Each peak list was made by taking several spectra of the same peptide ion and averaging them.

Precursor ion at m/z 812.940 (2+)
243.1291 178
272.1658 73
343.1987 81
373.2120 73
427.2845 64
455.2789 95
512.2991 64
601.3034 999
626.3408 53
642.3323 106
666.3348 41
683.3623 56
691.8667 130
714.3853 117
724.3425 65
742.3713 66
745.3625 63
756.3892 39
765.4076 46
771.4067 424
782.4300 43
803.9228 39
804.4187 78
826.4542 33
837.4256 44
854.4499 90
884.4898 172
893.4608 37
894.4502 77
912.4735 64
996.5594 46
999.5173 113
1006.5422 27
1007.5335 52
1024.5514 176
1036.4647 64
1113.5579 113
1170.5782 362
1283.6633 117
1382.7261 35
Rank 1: IEVIGNDLGLPMTPR
ID confidence: 0.99
Modifications: none
Molecular formula: C71H121N19O22S
Monoisotopic mass: 1623.8654 Da
Stretches of unproven order: P11-M12, P14-R15
Ions assigned: {"b2": 243.1291, "y2": 272.1658, "y3": 373.2120, "a4": 427.2845, "b4": 455.2789, "b5": 512.2991, "y5": 601.3034, "b6": 626.3408, "y12 2+": 642.3323, "y13 2+": 691.8667, "y6": 714.3853, "b7-NH3": 724.3425, "y14 2+": 756.3892, "y7": 771.4067, "prec-H2O 2+": 803.9228, "prec-NH3 2+": 804.4187, "a8": 826.4542, "b8-NH3": 837.4256, "b8": 854.4499, "y8": 884.4898, "b9-H2O": 893.4608, "b9-NH3": 894.4502, "a10": 996.5594, "y9": 999.5173, "b10-H2O": 1006.5422, "b10-NH3": 1007.5335, "b10": 1024.5514, "y10": 1113.5579, "y11": 1170.5782, "y12": 1283.6633, "y13": 1382.7261}

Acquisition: This one is from Zea mays. Spectra were acquired by CID fragmentation.